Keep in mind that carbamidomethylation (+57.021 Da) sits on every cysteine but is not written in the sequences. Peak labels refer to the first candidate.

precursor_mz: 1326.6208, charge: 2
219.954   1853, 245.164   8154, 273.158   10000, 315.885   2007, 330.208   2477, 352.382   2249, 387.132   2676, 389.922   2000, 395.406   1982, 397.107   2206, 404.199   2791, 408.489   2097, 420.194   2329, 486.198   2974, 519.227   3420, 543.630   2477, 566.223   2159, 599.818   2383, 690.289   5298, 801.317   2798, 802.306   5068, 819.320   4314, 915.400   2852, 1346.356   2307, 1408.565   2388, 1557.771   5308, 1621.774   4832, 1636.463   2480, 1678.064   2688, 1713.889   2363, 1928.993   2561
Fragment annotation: 245.164: a2; 273.158: b2; 387.132: internal PCE; 404.199: b3; 486.198: internal VPCE; 519.227: b4; 690.289: b6; 801.317: b7-18; 802.306: b7-17; 1557.771: y14-64; 1621.774: y14
First choice: [+26.0157]-VFMDNGELVPCEVTTAM[+15.9949]LIDEVK, probability 40%
Precursor neutral mass: 2651.227 Da

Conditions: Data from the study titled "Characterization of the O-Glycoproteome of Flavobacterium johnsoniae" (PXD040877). Source organism: Flavobacterium johnsoniae UW101. Experimental condition: strain: UW101; material: soluble fraction; extract: SDS-PAGE gel bands, trypsin digest. Cleavage enzyme: trypsin. The experiment used Orbitrap Fusion Lumos as its mass spectrometer.